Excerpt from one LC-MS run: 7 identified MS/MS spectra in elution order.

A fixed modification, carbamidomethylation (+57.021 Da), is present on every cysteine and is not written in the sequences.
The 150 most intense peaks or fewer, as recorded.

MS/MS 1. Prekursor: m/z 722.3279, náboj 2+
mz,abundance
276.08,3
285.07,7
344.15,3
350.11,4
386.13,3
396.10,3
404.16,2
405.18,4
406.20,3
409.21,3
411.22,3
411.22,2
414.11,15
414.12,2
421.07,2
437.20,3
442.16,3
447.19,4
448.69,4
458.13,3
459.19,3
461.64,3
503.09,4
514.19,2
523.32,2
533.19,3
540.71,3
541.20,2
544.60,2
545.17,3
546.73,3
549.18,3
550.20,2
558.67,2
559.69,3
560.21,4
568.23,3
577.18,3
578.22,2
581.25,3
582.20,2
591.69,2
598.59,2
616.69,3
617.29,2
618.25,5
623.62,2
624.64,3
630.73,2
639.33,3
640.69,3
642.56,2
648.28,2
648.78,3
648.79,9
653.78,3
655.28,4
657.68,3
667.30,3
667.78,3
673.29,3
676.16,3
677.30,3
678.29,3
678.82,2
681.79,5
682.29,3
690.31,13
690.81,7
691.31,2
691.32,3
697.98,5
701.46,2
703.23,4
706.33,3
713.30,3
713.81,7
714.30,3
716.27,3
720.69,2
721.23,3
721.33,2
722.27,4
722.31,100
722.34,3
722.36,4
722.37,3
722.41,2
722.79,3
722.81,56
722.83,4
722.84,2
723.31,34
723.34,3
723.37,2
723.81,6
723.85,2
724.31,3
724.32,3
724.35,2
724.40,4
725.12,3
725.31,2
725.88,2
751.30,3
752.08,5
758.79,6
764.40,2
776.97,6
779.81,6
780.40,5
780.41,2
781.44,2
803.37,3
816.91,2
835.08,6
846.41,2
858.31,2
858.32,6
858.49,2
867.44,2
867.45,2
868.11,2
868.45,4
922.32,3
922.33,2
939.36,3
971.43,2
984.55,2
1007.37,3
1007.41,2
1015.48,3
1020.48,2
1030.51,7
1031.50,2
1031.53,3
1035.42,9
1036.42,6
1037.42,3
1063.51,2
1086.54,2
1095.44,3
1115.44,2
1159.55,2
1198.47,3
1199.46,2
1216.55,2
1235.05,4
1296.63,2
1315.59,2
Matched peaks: y3 +YVK at 409.21, y7 at 780.40, y8 +S at 867.45, y9 +Y at 1030.51, y10 +E at 1159.55, y11 +H at 1296.63, y11(2+) at 648.79, b2 +M(+15.99)H at 285.07, b3 +E at 414.11, b4 +Y at 577.18, b8 at 922.32, b9 +L at 1035.42, b10 +Y at 1198.47, y5-H2O at 618.25, b3-H2O at 396.10, b6-H2O at 703.23, a3 at 386.13, a4 at 549.18, precursor-H2O(2+) at 713.30, y9 iso1 at 1031.50, b9 iso1 at 1036.42, b10 iso1 at 1199.46
Best candidate: M(+15.99)HEYSGSNLYVK [secure]
Elemental formula: C63H94N16O21S

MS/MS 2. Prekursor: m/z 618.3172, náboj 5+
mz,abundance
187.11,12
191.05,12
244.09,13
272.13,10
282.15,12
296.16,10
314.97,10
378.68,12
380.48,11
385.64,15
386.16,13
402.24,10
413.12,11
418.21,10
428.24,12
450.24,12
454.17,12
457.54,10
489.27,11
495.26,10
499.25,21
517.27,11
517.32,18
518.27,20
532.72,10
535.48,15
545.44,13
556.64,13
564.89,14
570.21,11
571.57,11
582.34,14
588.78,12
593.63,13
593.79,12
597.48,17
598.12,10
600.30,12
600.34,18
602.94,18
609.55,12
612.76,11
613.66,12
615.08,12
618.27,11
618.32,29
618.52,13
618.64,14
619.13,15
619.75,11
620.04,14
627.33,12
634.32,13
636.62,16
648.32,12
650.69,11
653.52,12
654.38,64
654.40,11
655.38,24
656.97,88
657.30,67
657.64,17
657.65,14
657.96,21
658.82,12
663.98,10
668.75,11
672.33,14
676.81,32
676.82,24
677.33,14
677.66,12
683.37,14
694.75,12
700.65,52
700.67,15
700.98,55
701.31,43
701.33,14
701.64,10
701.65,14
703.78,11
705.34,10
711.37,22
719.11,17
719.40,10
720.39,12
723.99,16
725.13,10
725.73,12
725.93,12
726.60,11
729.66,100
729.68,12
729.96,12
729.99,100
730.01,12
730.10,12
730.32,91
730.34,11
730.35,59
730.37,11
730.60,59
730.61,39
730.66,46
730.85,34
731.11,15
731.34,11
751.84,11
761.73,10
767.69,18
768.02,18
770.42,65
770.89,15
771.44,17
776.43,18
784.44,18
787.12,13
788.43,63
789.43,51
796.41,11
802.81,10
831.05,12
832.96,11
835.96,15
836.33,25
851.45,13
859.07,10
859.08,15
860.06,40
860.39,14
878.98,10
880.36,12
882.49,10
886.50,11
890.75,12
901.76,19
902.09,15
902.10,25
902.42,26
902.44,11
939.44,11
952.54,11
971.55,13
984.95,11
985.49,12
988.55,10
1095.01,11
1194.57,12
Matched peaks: y4 at 517.32, y5 +H at 654.38, y7 +VE at 882.49, y15(2+) at 984.95, y15(3+) at 656.97, y16(3+) +M at 700.98, y17(3+) +S at 729.99, b3 +GIT at 272.13, b6 +IKS at 600.34, b7 +T at 701.31, b8 +S at 788.43, b10 +IS at 988.55, b8-H2O at 770.42, a3 at 244.09
Best candidate: GITIKSTSISMYYRVSEECVEHLKTR [secure]
Elemental formula: C133H219N37O43S2

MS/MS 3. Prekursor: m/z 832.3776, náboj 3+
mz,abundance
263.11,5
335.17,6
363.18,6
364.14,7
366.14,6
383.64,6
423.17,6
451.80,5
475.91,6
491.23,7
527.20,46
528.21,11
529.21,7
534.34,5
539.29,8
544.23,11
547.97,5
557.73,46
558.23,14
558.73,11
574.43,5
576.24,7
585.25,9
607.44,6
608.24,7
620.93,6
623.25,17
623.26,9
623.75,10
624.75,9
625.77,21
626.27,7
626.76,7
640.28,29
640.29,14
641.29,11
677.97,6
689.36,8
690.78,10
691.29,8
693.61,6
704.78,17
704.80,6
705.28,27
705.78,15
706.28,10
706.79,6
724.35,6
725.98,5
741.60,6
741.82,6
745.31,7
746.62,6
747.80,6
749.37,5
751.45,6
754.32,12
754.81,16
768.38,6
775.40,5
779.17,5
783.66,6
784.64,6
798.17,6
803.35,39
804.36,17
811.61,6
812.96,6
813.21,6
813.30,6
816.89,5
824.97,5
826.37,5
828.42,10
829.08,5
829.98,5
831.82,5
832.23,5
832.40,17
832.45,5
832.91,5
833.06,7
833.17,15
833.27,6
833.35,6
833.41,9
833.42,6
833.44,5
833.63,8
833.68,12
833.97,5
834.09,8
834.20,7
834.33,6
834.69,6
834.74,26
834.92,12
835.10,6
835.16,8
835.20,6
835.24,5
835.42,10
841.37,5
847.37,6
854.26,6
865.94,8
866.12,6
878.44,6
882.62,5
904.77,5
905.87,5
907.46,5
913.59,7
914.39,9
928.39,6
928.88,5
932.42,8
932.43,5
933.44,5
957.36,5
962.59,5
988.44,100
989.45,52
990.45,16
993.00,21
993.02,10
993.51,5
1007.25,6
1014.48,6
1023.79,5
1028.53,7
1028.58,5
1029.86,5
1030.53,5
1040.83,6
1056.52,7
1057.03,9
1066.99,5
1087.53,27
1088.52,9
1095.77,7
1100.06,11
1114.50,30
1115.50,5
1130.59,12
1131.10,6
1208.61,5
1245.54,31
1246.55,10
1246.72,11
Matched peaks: y3 +CGK at 364.14, y4 +Y at 527.20, y5 +I at 640.28, y6 +Y at 803.35, y8 +GQ at 988.44, y9 +V at 1087.53, y9(2+) at 544.23, y10(2+) +Y at 625.77, y11(2+) +M at 691.29, b7 at 768.38, b10 +CEG at 1114.50, b10(2+) at 557.73, b11 +M at 1245.54, b11(2+) at 623.75, b12(2+) +Y at 705.28, b13(2+) +V at 754.81, y7-NH3 at 914.39, y4 iso1 at 528.21, y6 iso1 at 804.36, y8 iso1 at 989.45, y9 iso1 at 1088.52, b10 iso1 at 1115.50, b11 iso1 at 1246.55
Best candidate: VTHLM(+15.99)VACEGMYVGQYIYCGK [secure]
Elemental formula: C109H167N27O32S4

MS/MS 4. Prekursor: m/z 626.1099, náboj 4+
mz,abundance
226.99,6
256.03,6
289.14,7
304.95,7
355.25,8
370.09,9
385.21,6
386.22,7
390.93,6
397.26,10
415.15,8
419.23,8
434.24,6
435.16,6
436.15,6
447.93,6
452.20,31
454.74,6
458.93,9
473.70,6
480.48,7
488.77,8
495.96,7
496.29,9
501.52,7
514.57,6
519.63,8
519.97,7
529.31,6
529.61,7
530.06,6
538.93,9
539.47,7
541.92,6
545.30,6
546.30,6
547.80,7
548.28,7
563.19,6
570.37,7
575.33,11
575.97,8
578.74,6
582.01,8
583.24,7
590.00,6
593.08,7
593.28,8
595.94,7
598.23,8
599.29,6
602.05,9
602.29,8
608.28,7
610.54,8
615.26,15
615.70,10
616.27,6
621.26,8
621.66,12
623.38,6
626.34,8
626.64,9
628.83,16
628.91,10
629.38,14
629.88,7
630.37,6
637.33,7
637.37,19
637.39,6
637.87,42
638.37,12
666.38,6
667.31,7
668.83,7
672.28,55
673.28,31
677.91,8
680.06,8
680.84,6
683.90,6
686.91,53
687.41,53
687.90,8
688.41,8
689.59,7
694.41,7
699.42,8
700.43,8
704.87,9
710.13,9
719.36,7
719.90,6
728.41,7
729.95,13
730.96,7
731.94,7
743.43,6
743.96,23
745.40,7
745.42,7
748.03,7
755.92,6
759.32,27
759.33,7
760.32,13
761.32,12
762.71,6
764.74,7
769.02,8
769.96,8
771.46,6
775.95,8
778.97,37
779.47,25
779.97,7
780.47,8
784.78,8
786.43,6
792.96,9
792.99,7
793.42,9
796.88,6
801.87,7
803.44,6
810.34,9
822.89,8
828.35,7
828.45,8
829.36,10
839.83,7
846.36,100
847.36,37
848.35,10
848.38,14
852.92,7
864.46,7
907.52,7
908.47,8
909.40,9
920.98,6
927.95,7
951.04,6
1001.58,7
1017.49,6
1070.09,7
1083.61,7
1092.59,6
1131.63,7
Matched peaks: y2 +NR at 289.14, y3 +Y at 452.20, y4 +Y at 615.26, y5 +G at 672.28, y6 +S at 759.32, y7 +S at 846.36, y15(2+) at 792.96, b3 +KLL at 355.25, b5 +GY at 575.33, b11(2+) at 602.05, b12(2+) +A at 637.87, b13(2+) +V at 686.91, b14(2+) +I at 743.96, b14(3+) at 496.29, b15(2+) +A at 778.97, b16(2+) +V at 828.45, y4-NH3 at 598.23, y7-NH3 at 829.36, precursor-H2O(4+) at 621.66, y5 iso1 at 673.28, y7 iso1 at 847.36
Best candidate: KLLGYKTIATLAVIAVSSGYYNR [secure]
Elemental formula: C116H189N29O32

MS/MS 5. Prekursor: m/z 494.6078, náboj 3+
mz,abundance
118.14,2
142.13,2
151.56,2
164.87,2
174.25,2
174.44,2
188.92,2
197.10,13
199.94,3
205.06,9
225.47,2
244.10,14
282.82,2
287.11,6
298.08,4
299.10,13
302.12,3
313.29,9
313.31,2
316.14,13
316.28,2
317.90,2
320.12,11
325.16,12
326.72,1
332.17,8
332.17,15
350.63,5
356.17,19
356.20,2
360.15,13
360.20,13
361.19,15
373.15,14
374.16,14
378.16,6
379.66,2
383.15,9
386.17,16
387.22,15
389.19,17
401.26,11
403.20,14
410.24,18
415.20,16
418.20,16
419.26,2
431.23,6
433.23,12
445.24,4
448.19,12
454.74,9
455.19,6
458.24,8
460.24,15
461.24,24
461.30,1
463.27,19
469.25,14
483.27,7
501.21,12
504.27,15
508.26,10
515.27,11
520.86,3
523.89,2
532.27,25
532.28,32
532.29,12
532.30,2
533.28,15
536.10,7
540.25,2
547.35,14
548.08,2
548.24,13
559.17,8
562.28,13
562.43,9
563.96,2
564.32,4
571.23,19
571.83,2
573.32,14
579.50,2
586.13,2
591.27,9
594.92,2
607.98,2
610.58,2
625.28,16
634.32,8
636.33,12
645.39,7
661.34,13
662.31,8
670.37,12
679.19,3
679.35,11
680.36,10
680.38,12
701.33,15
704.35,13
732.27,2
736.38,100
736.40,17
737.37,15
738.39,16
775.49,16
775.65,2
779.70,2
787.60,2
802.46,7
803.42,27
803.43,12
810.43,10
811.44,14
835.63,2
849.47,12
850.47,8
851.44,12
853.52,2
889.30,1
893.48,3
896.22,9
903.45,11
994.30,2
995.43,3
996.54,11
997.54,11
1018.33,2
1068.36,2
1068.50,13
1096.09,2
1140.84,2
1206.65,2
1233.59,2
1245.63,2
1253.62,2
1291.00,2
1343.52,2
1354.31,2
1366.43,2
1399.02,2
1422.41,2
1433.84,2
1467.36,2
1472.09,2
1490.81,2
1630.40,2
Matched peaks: y4 at 360.15, y5 +T at 461.24, y6 +A at 532.28, y7 +F at 679.35, y8 +G at 736.38, y9 +L at 849.47, y10 +F at 996.54, b3 +LAM at 316.14, b4 +V at 415.20, b7(2+) +AFL at 374.16, b8 +G at 803.42, b11(2+) +FAT at 562.28, y6-NH3 at 515.27, y7-H2O at 661.34, b3-H2O at 298.08, a5 at 458.24, y9 iso1 at 850.47
Best candidate: LAMVAFLGFATAAAK [probable]
Elemental formula: C70H112N16O17S

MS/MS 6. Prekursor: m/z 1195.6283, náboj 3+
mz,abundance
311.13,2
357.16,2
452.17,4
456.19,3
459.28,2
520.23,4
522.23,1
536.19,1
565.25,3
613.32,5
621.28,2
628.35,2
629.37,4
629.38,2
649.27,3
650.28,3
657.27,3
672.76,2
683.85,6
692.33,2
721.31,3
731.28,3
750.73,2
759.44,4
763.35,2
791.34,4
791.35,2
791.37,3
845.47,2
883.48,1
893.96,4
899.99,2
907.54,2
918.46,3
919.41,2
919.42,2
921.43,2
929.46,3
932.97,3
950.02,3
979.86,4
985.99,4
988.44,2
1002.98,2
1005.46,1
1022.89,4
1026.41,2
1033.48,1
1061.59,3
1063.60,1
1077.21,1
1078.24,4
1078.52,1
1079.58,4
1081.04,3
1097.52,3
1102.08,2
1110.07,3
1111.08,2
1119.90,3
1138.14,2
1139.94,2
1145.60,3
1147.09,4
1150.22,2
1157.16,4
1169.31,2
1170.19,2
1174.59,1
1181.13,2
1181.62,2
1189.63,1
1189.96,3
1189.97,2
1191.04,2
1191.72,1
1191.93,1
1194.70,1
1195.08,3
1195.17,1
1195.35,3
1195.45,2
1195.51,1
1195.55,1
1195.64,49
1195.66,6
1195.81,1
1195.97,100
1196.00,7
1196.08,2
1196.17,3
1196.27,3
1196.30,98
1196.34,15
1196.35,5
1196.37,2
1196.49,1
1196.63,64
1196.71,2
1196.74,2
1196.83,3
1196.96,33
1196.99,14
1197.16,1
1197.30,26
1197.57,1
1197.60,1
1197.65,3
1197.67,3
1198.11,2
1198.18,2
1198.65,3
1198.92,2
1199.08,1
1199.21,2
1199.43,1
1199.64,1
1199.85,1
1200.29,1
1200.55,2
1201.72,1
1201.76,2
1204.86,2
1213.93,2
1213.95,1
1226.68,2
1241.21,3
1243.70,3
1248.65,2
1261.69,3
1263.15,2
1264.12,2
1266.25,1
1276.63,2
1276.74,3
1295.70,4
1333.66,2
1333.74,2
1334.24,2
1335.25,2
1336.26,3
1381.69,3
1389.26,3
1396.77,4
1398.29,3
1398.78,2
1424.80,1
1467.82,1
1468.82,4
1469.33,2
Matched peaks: y4 at 459.28, y6 +VA at 629.37, y10 at 1061.59, y12 +AY at 1295.70, y14 +TA at 1467.82, y17(2+) +AIF at 899.99, y20(2+) +KEV at 1078.24, y24(2+) at 1241.21, y25(2+) +A at 1276.74, y26(2+) +N at 1333.74, y29(2+) +AAQ at 1468.82, y31(3+) +YE at 1077.21, b3 +GIW at 357.16, b4 +Y at 520.23, b5 +E at 649.27, b7 +AA at 791.34, b9 +QN at 1033.48, b17(2+) at 893.96, b18(2+) +A at 929.46, b19(2+) +I at 985.99, b21(2+) +FT at 1110.07, b22(2+) +A at 1145.60, b23(2+) +A at 1181.13, a5 at 621.28, a7 at 763.35, precursor-H2O(3+) at 1189.96
Best candidate: GIWYEAAQNAGIGVKEVAIFTAAYGVFEVARGVK [secure]
Elemental formula: C167H254N42O46

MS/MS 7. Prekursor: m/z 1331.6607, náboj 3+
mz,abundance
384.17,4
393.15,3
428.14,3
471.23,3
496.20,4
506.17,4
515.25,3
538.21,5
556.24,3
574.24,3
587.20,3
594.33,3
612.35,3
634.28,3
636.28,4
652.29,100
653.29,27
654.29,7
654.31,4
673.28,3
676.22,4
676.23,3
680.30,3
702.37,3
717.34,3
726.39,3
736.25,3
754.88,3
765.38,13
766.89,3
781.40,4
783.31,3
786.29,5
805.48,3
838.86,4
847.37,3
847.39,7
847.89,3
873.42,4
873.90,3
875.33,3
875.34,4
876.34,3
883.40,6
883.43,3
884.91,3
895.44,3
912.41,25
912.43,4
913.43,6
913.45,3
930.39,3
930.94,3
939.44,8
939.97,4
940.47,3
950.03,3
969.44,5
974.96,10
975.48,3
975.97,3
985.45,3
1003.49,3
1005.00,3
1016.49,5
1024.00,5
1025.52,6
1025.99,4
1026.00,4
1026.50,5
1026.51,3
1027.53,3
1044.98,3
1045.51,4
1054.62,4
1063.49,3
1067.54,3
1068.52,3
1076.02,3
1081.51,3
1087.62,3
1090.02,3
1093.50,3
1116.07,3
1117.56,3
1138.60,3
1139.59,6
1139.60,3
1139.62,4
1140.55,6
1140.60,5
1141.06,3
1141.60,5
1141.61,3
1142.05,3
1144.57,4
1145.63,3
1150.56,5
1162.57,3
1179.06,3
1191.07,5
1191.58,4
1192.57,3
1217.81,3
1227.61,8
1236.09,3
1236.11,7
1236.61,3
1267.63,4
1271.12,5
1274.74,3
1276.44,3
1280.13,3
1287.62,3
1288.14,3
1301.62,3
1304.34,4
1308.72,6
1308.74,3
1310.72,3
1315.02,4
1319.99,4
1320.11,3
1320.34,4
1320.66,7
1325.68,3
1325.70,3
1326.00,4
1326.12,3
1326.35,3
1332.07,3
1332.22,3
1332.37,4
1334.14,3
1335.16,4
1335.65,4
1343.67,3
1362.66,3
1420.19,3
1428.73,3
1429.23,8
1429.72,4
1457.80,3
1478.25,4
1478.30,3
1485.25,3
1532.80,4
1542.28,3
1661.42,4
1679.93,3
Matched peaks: y5 at 652.29, y6 +I at 765.38, y7 +M(+15.99) at 912.41, y9 +LL at 1138.60, y11 +GL at 1308.72, b6 at 676.22, b9 +GAA at 875.34, b11 +GA at 1003.49, b22(2+) at 974.96, b5-H2O at 587.20, y5 iso1 at 653.29
Best candidate: EMQSEAGAAGALHGALAAGAIATTFTASQGLLLM(+15.99)IPNMYK [probable]
Elemental formula: C174H282N46O55S3

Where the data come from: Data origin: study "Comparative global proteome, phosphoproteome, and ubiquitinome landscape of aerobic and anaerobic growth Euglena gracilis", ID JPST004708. The sample was prepared from Euglena gracilis. The sample: strain: NIES-48; material: cells; treatment: aerobic; medium: nitrogen-free modified Cramer-Myers medium pH 3.5; extract: K-epsilon-GG ubiquitin remnant peptide enrichment; method: timsTOF HT, 60 min gradient, DDA. enzyme=trypsin. MS2 resolution: low (0.5 m/z tolerance).